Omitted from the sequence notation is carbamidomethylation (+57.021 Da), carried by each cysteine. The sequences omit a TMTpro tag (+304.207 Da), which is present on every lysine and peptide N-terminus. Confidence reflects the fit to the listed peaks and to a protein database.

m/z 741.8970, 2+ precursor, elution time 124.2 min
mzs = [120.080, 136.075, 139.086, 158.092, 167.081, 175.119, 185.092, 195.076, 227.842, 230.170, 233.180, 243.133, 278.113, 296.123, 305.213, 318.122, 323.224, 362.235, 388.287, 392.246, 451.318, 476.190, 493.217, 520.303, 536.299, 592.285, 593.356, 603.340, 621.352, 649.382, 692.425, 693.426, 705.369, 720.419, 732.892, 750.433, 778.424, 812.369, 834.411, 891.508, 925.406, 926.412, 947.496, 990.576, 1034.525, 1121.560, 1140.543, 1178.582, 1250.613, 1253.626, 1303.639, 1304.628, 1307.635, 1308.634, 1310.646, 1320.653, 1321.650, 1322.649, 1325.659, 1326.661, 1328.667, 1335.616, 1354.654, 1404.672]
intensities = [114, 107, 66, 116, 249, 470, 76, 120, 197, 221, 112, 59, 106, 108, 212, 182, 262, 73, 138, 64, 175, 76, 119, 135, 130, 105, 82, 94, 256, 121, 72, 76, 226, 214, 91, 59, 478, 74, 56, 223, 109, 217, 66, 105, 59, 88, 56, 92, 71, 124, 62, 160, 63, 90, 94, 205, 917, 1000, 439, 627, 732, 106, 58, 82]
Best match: GSSLEIVSACR, 99%
Formula: C55[13C]7H108N16[15N]2O21S
Calculated monoisotopic mass: 1481.7833 Da
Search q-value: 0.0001
Source protein: LINE-1 type transposase domain-containing protein 1 (L1TD1, Q5T7N2)
Position in protein: 735-745
Stretches of unproven order: S8-C10
Ion assignments:
- 158.092: y1-NH3
- 175.119: y1
- 305.213: tag ion
- 318.122: y2-NH3
- 362.235: b1
- 476.190: y4-NH3
- 493.217: y4
- 536.299: b3
- 592.285: y5
- 649.382: b4
- 705.369: y6
- 732.892: prec-H2O²⁺
- 750.433: a5
- 778.424: b5
- 834.411: y7
- 891.508: b6
- 947.496: y8
- 990.576: b7
- 1034.525: y9
- 1121.560: y10

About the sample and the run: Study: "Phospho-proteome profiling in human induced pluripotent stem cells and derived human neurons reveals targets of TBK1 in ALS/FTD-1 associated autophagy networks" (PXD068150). This sample is of Homo sapiens origin. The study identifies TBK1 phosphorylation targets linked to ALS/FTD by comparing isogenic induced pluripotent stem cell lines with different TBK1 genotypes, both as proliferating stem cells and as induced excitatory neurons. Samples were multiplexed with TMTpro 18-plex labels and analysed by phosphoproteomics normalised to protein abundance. Sample conditions: method: TMTpro 18-plex, Orbitrap HCD MS2. Peptides were generated by digestion with trypsin. Fragmentation: HCD.